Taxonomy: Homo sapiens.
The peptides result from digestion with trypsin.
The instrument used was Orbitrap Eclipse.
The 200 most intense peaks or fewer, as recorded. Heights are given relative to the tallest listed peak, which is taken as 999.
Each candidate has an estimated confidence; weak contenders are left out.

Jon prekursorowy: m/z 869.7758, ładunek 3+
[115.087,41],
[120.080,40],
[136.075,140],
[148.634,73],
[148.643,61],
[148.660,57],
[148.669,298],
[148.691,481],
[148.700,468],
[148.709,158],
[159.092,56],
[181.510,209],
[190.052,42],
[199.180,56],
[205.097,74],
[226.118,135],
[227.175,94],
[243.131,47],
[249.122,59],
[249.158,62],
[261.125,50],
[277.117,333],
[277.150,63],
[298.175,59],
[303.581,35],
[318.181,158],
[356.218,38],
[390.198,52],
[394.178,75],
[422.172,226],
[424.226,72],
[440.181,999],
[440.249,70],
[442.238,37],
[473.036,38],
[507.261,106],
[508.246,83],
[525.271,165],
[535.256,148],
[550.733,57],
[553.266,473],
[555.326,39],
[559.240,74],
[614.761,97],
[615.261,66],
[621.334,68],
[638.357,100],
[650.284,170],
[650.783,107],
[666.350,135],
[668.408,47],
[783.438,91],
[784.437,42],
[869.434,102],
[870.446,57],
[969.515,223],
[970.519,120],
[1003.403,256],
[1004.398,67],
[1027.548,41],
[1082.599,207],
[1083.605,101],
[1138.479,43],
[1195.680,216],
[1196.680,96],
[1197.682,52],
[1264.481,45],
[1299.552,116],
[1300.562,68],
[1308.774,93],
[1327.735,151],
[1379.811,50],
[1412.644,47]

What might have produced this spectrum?
SPLMDTQDDPQAIIIWDILTGHK, secure, 99%

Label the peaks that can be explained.
mz,ion
159.09,W immonium
298.18,b3
424.23,y4-H2O
442.24,y4
555.33,y5
668.41,y6
783.44,y7
784.44,y7 isotope
969.52,y8
970.52,y8 isotope
1003.40,b9
1004.40,b9 isotope
1082.60,y9
1083.61,y9 isotope
1195.68,y10
1196.68,y10 isotope
1197.68,y10 2nd isotope
1299.55,b12
1300.56,b12 isotope
1308.77,y11
1379.81,y12
1412.64,b13